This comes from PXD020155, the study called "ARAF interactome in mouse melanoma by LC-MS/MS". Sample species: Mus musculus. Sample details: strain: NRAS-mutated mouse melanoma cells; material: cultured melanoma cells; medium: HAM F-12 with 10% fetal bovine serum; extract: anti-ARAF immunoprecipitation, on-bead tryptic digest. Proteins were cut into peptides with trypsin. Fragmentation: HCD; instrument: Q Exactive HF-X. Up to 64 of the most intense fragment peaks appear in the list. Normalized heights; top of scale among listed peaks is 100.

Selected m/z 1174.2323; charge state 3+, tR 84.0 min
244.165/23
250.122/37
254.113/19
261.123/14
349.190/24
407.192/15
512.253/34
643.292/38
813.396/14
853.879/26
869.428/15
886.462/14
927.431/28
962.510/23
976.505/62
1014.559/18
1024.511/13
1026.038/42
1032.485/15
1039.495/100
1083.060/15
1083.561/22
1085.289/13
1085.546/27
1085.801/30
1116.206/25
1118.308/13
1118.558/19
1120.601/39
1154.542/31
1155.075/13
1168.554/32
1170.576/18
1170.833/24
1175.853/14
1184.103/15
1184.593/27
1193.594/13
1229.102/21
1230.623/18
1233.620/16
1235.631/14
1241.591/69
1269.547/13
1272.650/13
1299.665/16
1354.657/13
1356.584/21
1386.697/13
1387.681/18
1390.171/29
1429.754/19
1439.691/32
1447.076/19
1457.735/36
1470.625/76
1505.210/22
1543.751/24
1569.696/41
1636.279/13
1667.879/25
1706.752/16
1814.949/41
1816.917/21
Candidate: SSPYPTDVARVVNAPIFHVNSDDPEAVMYVCK, probability 0.99
Modifications: none
Chemical formula: C156H238N40O49S2
Share of listed intensity explained: 64%
Backbone bonds with an ion: 19 of 31
Protein match: 2-oxoglutarate dehydrogenase complex component E1 (Ogdh, Q60597)
Organism: Mus musculus
Neutral mass: 3519.675 Da
Residues the ladder does not order: P3-Y4, P5-V12, P15-I16, P24-E25, C31-K32
Peaks accounted for:
mz,ion
250.122,y2
349.190,y3
512.253,y4
643.292,y5
813.396,y7
1039.495,y9
1269.547,y11
1356.584,y12
1470.625,y13
1569.696,y14
1706.752,y15
853.879,y15²⁺
1032.485,y18²⁺
1543.751,y28²⁺
1116.206,y30³⁺
1272.650,b12
1386.697,b13
1457.735,b14
1667.879,b16
1814.949,b17
976.505,b18²⁺
1026.038,b19²⁺
1083.060,b20²⁺
1184.103,b22²⁺
1241.591,b23²⁺
1354.657,b25²⁺
1390.171,b26²⁺
1439.691,b27²⁺
1505.210,b28²⁺
1636.279,b30²⁺
254.113,b3-H2O
1168.554,p-NH3³⁺
261.123,int(PY)
1083.561,b20²⁺+i